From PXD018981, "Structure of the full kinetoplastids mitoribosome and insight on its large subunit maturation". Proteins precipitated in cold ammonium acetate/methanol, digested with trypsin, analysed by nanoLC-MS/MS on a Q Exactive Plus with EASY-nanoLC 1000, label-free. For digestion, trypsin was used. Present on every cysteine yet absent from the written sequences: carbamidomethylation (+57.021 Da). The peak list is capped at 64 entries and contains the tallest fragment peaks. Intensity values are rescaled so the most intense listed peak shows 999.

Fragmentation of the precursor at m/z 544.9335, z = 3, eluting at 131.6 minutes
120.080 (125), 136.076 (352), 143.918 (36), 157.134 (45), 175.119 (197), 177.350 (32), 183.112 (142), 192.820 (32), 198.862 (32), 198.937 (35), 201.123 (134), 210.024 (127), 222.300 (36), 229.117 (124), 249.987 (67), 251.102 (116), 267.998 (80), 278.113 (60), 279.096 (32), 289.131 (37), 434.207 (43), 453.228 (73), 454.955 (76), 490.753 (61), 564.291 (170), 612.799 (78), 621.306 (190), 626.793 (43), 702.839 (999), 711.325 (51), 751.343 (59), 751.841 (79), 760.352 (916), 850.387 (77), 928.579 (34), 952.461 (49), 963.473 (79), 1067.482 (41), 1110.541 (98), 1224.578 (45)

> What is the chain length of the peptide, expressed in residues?
Number of residues: 12.

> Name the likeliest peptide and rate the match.
LDYNFIREEFMR, 99%

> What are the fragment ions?
175.119 is y1 | 453.228 is y3 | 434.207 is y6²⁺ | 490.753 is y7²⁺ | 564.291 is y8²⁺ | 621.306 is y9²⁺ | 702.839 is y10²⁺ | 760.352 is y11²⁺ | 229.117 is b2 | 289.131 is y2-NH3 | 850.387 is y6-NH3 | 963.473 is y7-NH3 | 1110.541 is y8-NH3 | 1224.578 is y9-NH3 | 612.799 is y9-NH3²⁺ | 751.343 is y11-H2O²⁺ | 751.841 is y11-NH3²⁺ | 201.123 is a2 | 251.102 is DY-CO internal | 278.113 is YN internal | 279.096 is DY internal | 120.080 is imm. F | 136.076 is imm. Y

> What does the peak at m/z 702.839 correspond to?
The annotation at m/z 702.839 is y10²⁺, which stands for the last 10 residues (YNFIREEFMR), charge 2+.

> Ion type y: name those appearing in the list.
y1, y3, y6, y7, y8, y9, y10 and y11.

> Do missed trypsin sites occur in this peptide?
Yes, 1; the enzyme did not cut after R7.